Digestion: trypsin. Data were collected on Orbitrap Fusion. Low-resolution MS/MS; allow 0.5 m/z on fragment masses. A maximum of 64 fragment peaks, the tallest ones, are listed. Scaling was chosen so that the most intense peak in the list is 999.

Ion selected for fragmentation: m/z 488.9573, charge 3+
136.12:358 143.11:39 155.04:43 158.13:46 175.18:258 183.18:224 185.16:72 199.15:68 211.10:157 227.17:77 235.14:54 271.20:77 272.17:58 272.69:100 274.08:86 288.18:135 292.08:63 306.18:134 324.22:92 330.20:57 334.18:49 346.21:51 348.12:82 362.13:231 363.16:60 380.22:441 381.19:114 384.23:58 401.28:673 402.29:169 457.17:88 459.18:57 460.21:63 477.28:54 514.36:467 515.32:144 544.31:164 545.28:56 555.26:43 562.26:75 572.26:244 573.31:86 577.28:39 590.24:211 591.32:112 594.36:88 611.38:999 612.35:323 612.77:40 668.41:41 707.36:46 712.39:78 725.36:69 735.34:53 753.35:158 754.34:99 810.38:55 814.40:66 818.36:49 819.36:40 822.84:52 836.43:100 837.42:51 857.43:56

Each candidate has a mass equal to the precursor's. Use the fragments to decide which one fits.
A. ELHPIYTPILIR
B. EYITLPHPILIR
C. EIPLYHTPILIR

Answer: A
Ion types: b and y; matched: 12 for A, 7 for B and 10 for C.

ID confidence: confident
Ions assigned: Imm-Y = 136.12, y1 = 175.18, y2-NH3 = 271.20, y2 = 288.18, y5 2+ = 306.18, b3-H2O = 362.13, b3-H2O 13C = 363.16, b3 = 380.22, b3 13C = 381.19, y3-NH3 = 384.23, y3 = 401.28, y3 13C = 402.29, b4-H2O = 459.18, b4 = 477.28, y4 = 514.36, y4 13C = 515.32, b5-H2O = 572.26, b5-H2O 13C = 573.31, b5 = 590.24, y5-NH3 = 594.36, y5 = 611.38, y5 13C = 612.35, y11 2+ = 668.41, y6 = 712.39, b6-H2O = 735.34, b6 = 753.35, b6 13C = 754.34, b7-H2O = 836.43, b7-H2O 13C = 837.42